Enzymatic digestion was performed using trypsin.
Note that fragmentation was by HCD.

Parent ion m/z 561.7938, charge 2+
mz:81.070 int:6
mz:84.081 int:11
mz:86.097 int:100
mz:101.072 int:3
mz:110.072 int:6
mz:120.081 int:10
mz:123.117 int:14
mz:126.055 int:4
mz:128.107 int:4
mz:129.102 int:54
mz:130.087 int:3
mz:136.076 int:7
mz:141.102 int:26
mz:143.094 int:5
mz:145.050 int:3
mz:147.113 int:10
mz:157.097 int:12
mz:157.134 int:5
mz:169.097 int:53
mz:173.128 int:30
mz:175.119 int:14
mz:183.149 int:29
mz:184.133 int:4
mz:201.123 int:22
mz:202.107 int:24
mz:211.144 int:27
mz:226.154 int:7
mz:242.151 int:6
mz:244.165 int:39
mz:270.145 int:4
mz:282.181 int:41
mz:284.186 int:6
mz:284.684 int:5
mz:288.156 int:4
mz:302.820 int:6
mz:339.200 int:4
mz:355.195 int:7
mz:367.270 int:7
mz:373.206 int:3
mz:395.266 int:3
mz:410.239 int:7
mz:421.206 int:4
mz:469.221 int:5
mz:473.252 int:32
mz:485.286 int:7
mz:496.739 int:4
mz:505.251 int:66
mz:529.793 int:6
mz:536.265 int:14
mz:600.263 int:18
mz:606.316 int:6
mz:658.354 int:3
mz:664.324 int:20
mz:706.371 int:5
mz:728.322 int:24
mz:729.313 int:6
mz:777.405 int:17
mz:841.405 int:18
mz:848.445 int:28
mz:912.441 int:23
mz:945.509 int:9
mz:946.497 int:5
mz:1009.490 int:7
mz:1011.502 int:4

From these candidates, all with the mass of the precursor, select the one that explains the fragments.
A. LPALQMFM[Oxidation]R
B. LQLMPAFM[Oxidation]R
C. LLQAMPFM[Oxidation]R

A.

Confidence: good
Next best: LPALQM[Oxidation]FMR [speculative]
Assigned peaks, taking the likeliest candidate: {"Imm-L/I": 86.10, "Imm-Q": 101.07, "Imm-F": 120.08, "PA-28 internal": 141.10, "PA internal": 169.10, "y1": 175.12, "a2": 183.15, "b2": 211.14, "LQ internal": 242.15, "b3": 282.18, "a4": 367.27, "b4": 395.27, "PALQ internal": 410.24, "y6^2": 421.21, "y3": 469.22, "y8-64^2": 473.25, "y8-17^2": 496.74, "y8^2": 505.25, "p-64^2": 529.79, "y4-64": 536.27, "y4": 600.26, "y5-64": 664.32, "y5": 728.32, "y6-64": 777.41, "y6": 841.41, "y7-64": 848.45, "y7": 912.44, "y8": 1009.49}